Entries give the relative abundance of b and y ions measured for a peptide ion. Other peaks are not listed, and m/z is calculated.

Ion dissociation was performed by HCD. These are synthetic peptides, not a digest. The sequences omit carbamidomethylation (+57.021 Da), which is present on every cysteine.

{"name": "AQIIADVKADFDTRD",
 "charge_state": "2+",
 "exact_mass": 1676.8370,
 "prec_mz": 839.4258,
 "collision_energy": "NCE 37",
 "msms": [
  {"Mz": 134.045, "height": 3, "ann": "y(1)"},
  {"Mz": 200.103, "height": 100, "ann": "b(2)"},
  {"Mz": 290.146, "height": 5, "ann": "y(2)"},
  {"Mz": 313.187, "height": 35, "ann": "b(3)"},
  {"Mz": 391.194, "height": 67, "ann": "y(3)"},
  {"Mz": 484.228, "height": 3, "ann": "y(8)++"},
  {"Mz": 653.289, "height": 19, "ann": "y(5)"},
  {"Mz": 768.316, "height": 6, "ann": "y(6)"},
  {"Mz": 839.353, "height": 17, "ann": "y(7)"},
  {"Mz": 967.448, "height": 19, "ann": "y(8)"},
  {"Mz": 1066.516, "height": 23, "ann": "y(9)"},
  {"Mz": 1181.543, "height": 12, "ann": "y(10)"},
  {"Mz": 1252.580, "height": 25, "ann": "y(11)"},
  {"Mz": 1365.664, "height": 14, "ann": "y(12)"}
]}

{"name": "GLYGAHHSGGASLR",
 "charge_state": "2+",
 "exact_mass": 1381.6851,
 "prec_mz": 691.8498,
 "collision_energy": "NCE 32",
 "msms": [
  {"Mz": 171.113, "height": 10, "ann": "b(2)"},
  {"Mz": 175.119, "height": 20, "ann": "y(1)"},
  {"Mz": 375.235, "height": 5, "ann": "y(3)"},
  {"Mz": 391.198, "height": 6, "ann": "b(4)"},
  {"Mz": 392.707, "height": 12, "ann": "y(8)++"},
  {"Mz": 461.236, "height": 54, "ann": "y(9)++"},
  {"Mz": 462.235, "height": 4, "ann": "b(5)"},
  {"Mz": 496.755, "height": 7, "ann": "y(10)++"},
  {"Mz": 525.265, "height": 35, "ann": "y(11)++"},
  {"Mz": 560.315, "height": 21, "ann": "y(6)"},
  {"Mz": 599.294, "height": 26, "ann": "b(6)"},
  {"Mz": 606.797, "height": 50, "ann": "y(12)++"},
  {"Mz": 647.347, "height": 74, "ann": "y(7)"},
  {"Mz": 663.339, "height": 7, "ann": "y(13)++"},
  {"Mz": 736.353, "height": 12, "ann": "b(7)"},
  {"Mz": 784.406, "height": 100, "ann": "y(8)"},
  {"Mz": 921.465, "height": 38, "ann": "y(9)"},
  {"Mz": 992.502, "height": 4, "ann": "y(10)"},
  {"Mz": 1049.524, "height": 26, "ann": "y(11)"},
  {"Mz": 1212.587, "height": 8, "ann": "y(12)"}
]}

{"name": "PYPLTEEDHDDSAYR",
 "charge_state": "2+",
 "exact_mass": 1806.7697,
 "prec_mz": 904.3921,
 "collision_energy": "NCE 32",
 "msms": [
  {"Mz": 261.123, "height": 7, "ann": "b(2)"},
  {"Mz": 496.251, "height": 13, "ann": "y(4)"},
  {"Mz": 611.278, "height": 7, "ann": "y(5)"},
  {"Mz": 669.266, "height": 23, "ann": "y(11)++"},
  {"Mz": 725.808, "height": 15, "ann": "y(12)++"},
  {"Mz": 726.305, "height": 5, "ann": "y(6)"},
  {"Mz": 774.334, "height": 100, "ann": "y(13)++"},
  {"Mz": 855.866, "height": 6, "ann": "y(14)++"},
  {"Mz": 863.364, "height": 24, "ann": "y(7)"},
  {"Mz": 978.391, "height": 8, "ann": "y(8)"},
  {"Mz": 1107.434, "height": 13, "ann": "y(9)"},
  {"Mz": 1236.476, "height": 6, "ann": "y(10)"},
  {"Mz": 1337.524, "height": 24, "ann": "y(11)"},
  {"Mz": 1450.608, "height": 4, "ann": "y(12)"},
  {"Mz": 1547.661, "height": 22, "ann": "y(13)"}
]}